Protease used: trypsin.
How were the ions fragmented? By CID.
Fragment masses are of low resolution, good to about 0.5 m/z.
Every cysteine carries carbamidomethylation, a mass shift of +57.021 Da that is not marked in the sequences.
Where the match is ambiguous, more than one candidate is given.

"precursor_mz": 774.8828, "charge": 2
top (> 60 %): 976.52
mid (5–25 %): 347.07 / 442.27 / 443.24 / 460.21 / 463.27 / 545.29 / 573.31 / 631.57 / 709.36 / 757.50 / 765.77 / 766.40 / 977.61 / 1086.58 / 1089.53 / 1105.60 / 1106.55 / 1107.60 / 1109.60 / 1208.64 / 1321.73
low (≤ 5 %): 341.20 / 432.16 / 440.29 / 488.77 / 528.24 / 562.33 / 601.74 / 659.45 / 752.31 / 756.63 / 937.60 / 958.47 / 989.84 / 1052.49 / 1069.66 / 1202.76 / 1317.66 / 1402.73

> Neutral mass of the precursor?
1547.751 Da, from (m/z − 1.00728) × 2.

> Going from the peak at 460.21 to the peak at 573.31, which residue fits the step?
The separation is 113.10, consistent with leucine or isoleucine (L/I) at residue mass 113.08.

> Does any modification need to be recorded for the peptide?
None.

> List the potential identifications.
CADLLPDHFSFVK (prob. 99%)

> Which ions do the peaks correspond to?
y8 at 976.52, y9 at 1089.53, b4-H2O at 442.27, b3 at 347.07, b5 at 573.31, precursor-H2O++ at 765.77, y8 iso1 at 977.61, b4 at 460.21, y4-NH3 at 463.27, y11 at 1317.66, y10 at 1202.76, b12 at 1402.73, a4 at 432.16, y11++ at 659.45, y8++ at 488.77, b9-NH3 at 1052.49, y8-H2O at 958.47, b9 at 1069.66, y7++ at 440.29

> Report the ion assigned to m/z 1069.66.
m/z 1069.66 is assigned as b9, that is, the first 9 residues (CADLLPDHF), charge 1+.

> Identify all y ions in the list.
y7, y8, y9, y10 and y11.

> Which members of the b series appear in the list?
b3, b4, b5, b9 and b12.